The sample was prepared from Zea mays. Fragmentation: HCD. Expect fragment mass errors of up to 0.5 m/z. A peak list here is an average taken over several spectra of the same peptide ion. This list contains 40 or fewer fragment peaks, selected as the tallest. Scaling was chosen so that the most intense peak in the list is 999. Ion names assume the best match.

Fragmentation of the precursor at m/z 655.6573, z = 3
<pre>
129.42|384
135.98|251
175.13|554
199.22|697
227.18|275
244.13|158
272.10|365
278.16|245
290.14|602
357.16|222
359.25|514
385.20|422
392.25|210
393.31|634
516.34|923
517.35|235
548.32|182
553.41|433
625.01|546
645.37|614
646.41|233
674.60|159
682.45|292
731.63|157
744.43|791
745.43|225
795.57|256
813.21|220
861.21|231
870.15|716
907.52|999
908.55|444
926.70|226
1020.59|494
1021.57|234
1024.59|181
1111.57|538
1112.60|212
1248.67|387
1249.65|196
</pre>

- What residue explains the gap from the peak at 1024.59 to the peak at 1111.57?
  The gap comes to 86.98. The residue that fits is serine (S), residue mass 87.03.

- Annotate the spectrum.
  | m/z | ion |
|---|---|
| 175.13 | y1 |
| 359.25 | y3 |
| 553.41 | y5 |
| 682.45 | y6 |
| 795.57 | y7 |
| 1024.59 | y9 |
| 1111.57 | y10 |
| 1248.67 | y11 |
| 625.01 | y11^2 |
| 674.60 | y12^2 |
| 731.63 | y13^2 |
| 813.21 | y14^2 |
| 870.15 | y15^2 |
| 926.70 | y16^2 |
| 227.18 | b2 |
| 244.13 | y2-H2O |
| 861.21 | y15-H2O^2 |
| 199.22 | a2 |
| 135.98 | Y immonium |
| 1112.60 | y10 iso1 |
| 1249.65 | y11 iso1 |

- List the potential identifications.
  LLNYNVHSNDIEGHPSR (almost certain)

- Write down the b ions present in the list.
  b2.

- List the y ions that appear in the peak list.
  y1, y3, y5, y6, y7, y9, y10, y11, y12, y13, y14, y15 and y16.

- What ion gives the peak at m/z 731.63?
  The ion y13^2 accounts for m/z 731.63: the last 13 residues (NVHSNDIEGHPSR), charge 2+.